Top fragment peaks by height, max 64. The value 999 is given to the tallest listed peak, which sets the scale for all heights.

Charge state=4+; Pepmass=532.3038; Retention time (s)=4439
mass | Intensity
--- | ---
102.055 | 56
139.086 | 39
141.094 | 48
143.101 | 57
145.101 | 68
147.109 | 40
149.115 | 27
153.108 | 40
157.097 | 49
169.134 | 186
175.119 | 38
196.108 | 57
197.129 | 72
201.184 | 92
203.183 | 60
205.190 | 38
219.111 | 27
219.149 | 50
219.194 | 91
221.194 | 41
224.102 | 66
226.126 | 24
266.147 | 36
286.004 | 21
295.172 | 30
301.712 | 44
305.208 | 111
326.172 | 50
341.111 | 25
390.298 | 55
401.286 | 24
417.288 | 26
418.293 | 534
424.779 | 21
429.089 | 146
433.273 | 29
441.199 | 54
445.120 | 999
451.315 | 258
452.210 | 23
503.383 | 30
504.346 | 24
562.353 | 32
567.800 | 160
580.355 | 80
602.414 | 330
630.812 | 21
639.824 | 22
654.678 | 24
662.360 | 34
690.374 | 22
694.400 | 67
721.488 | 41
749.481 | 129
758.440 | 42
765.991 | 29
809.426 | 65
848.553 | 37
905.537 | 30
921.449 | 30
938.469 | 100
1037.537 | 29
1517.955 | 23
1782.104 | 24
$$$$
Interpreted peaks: 451.315 (y1), 580.355 (y2), 694.400 (y3), 809.426 (y4), 938.469 (y5), 1037.537 (y6), 567.800 (y7(2+)), 639.824 (y9(2+)), 418.293 (b1), 602.414 (b3), 749.481 (b4), 848.553 (b5), 562.353 (y2-18), 921.449 (y5-17), 630.812 (y9-18(2+)), 390.298 (a1), 503.383 (a2), 721.488 (a4), 326.172 (internal-PVE), 441.199 (internal-PVED), 102.055 (immonium E), 305.208 (tag ion)
Best hit: [iTRAQ8plex]-IIAFVGSPVEDNEK[iTRAQ8plex] 99%
Formula: C82[13C]14H156N22[15N]2O29 | Calculated monoisotopic mass: 2125.1880 Da | Error: -0.9 ppm | Intensity explained: 44% | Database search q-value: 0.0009 | Protein: 26S proteasome non-ATPase regulatory subunit 4 (Psmd4, A6K2U1)

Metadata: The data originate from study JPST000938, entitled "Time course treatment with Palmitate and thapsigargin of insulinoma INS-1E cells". Biological source: Rattus rattus. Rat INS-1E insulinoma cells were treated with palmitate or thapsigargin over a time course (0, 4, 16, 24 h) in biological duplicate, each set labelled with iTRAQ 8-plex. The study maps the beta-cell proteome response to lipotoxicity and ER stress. Protease: trypsin. The instrument was LTQ Orbitrap Velos, and the fragmentation method was HCD.